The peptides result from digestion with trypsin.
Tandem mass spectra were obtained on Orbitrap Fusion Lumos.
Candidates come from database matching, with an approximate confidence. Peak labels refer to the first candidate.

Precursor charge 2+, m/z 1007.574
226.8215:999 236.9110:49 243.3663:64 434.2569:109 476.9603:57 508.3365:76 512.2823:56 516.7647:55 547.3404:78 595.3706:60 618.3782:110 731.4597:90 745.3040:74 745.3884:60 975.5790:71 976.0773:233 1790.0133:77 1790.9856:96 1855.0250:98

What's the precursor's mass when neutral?
The calculation (m/z − 1.00728) × 2 returns 2013.133 Da.

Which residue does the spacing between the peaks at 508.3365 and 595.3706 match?
Observed difference: 87.0341. Matching residue: serine (S). Residue mass: 87.0320.

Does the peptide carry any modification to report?
Reportable modification: yes; a TMTpro tag on the N-terminus, oxidation on M8 and a TMTpro tag on K13.

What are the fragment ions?
b3 at 618.3782; b1 at 434.2569; b4 at 731.4597; b2 at 547.3404; y2 at 508.3365; y3 at 595.3706; y7-H2O^2 at 512.2823

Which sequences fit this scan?
(+304.21)-ELALLEGM(+15.99)EISGK(+304.21)
Reliability: secure
Other possibilities: none